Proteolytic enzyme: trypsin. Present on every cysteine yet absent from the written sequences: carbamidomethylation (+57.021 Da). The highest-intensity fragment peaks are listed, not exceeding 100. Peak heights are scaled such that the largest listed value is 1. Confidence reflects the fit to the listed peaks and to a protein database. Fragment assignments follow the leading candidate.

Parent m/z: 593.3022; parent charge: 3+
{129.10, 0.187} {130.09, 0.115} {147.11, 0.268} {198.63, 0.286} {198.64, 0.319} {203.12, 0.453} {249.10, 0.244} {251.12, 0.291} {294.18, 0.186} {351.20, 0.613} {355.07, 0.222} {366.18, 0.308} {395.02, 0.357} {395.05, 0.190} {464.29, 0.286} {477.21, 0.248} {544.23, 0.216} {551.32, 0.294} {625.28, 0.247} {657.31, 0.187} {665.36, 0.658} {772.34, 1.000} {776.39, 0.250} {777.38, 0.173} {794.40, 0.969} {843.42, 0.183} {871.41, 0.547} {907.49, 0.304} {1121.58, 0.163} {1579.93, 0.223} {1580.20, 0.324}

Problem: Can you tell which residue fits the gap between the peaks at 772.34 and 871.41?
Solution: They sit 99.07 apart, and that matches valine (V) (residue mass 99.07).

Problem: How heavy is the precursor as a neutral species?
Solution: 1776.885 Da. Working: subtract the proton mass 1.00728 from the m/z, then multiply by 3.

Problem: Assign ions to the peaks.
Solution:
147.11,y1+
294.18,y2+
351.20,y3+
464.29,y4+
551.32,y5+
665.36,y6+
794.40,y7+
907.49,y8+
1121.58,y10+
544.23,b4+
657.31,b5+
772.34,b6+
871.41,b7+
129.10,y1-H2O+
130.09,y1-NH3+
776.39,y7-H2O+
777.38,y7-NH3+
251.12,a2+
843.42,a7+
366.18,internal-HID

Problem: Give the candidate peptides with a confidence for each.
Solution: FMQHIDVLENSLGFK
Reliability: 0.99

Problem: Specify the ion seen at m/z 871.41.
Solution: The annotation at m/z 871.41 is b7+, which stands for the first 7 residues (FMQHIDV), charge 1+.